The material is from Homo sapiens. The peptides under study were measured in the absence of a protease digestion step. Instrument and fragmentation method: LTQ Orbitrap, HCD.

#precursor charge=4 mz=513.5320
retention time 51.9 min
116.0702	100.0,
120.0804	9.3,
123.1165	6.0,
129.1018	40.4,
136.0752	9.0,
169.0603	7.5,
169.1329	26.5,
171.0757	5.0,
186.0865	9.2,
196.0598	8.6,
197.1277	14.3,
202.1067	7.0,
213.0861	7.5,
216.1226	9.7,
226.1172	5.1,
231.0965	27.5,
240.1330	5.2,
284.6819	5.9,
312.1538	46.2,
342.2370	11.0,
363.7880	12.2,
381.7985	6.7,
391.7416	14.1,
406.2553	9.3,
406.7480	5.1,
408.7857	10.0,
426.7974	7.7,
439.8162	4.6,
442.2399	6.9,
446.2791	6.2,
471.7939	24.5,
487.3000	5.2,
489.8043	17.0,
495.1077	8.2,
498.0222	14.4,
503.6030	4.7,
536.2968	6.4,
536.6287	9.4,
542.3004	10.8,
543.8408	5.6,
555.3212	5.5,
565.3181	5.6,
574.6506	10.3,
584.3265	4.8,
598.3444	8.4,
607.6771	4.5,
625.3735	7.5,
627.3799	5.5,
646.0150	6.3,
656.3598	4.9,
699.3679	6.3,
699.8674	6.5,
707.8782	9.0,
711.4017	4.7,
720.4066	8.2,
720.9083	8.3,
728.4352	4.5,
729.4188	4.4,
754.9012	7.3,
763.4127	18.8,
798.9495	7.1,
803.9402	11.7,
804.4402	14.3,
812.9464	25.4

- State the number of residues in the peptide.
  18 residues in total.

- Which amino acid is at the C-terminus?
  Proline, i.e. P.

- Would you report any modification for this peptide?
  No modifications to list.

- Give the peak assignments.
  {"y1": 116.0702, "y2": 231.0965, "b2": 186.0865, "b4": 442.2399, "b5": 555.3212, "b12^2+": 699.3679, "b13^2+": 763.4127, "b14^2+": 812.9464, "b14^3+": 542.3004, "b15^3+": 574.6506, "b16^3+": 607.6771, "b17^3+": 646.0150, "y2-18": 213.0861, "y3-18": 312.1538, "b2-17": 169.0603, "b13-17^2+": 754.9012, "b14-18^2+": 803.9402, "b14-17^2+": 804.4402, "internal-VP-28": 169.1329, "internal-VP": 197.1277, "internal-QIWR": 584.3265, "b12^2+ M+1": 699.8674}

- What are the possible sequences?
  GQKQIWRIEGSNKVPVDP
P(correct): 99%
Alternative assignments: -